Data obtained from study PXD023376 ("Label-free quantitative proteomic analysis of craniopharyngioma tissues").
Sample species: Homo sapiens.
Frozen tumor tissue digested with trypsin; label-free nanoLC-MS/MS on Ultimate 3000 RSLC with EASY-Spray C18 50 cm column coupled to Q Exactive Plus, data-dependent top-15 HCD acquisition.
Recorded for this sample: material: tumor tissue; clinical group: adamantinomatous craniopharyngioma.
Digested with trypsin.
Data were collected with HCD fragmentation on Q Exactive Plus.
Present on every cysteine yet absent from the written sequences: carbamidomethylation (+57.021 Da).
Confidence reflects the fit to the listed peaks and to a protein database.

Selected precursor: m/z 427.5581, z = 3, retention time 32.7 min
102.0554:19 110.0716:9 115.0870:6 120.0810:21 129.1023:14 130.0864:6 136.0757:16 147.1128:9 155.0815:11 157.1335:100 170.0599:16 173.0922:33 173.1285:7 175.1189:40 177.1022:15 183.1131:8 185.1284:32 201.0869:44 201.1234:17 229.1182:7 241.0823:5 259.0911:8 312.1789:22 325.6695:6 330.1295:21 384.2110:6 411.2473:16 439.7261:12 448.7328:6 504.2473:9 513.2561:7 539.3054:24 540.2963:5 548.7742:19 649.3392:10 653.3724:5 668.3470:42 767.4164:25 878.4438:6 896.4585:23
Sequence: ALAEEVEQVHR
Confidence: high, 99%
Modifications: none | Chemical formula: C54H89N17O19 | Mass error: +0.3 ppm | Matched intensity: 79% | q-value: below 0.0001 | Taxon: Homo sapiens | Precursor neutral mass: 1279.652 Da
Fragment matches: imm E = 102.0554, imm H = 110.0716, a2 = 157.1335, internal AE-28 = 173.0922, y1 = 175.1189, b2 = 185.1284, internal AE = 201.0869, internal EV-28 = 201.1234, internal EV = 229.1182, internal EE-18 = 241.0823, internal EE = 259.0911, y2 = 312.1789, y5-18^2 = 325.6695, internal AEE = 330.1295, y6^2 = 384.2110, y3 = 411.2473, y7-18^2 = 439.7261, y7^2 = 448.7328, y8-18^2 = 504.2473, y8^2 = 513.2561, y4 = 539.3054, y9^2 = 548.7742, y5 = 668.3470, y6 = 767.4164, y7-18 = 878.4438, y7 = 896.4585